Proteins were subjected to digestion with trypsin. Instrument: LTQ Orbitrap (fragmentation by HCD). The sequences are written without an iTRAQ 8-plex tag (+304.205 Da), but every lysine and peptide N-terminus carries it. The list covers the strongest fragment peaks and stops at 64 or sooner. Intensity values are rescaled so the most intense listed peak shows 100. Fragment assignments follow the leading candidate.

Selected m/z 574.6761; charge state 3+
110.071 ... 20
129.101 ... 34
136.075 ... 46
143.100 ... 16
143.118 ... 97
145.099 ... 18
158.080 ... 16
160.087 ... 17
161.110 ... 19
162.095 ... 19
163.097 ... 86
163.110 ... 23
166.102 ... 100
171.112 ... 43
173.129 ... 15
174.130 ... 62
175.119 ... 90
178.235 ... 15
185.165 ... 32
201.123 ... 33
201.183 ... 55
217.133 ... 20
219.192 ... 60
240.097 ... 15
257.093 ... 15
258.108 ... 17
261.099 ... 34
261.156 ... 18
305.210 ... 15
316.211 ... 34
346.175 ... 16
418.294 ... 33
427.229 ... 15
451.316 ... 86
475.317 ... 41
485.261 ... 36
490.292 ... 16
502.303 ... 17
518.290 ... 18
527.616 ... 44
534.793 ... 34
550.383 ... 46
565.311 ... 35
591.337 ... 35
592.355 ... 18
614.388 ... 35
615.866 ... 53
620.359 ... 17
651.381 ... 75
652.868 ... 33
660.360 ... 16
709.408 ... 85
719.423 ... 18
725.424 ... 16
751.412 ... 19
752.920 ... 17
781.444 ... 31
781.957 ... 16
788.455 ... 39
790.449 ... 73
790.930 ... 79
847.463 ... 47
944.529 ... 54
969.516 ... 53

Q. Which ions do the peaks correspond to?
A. 175.119: y1, 305.210: whole tag, 316.211: b3++, 418.294: b1, 427.229: internal QVQA, 475.317: b2, 502.303: b6++, 614.388: b3-NH3, 615.866: b8++, 620.359: y5, 651.381: b9++, 652.868: y11++, 719.423: y6, 847.463: y7, 944.529: y8

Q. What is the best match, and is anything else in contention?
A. LGRFPQVQAFVR - confident, 99%

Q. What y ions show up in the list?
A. y1, y5, y6, y7, y8 and y11.

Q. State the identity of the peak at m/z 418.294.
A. The peak at m/z 418.294 is b1: the first residue (L), charge 1+.

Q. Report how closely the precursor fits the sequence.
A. Taking 574.6754 as the calculated m/z, the error equals +1.2 ppm.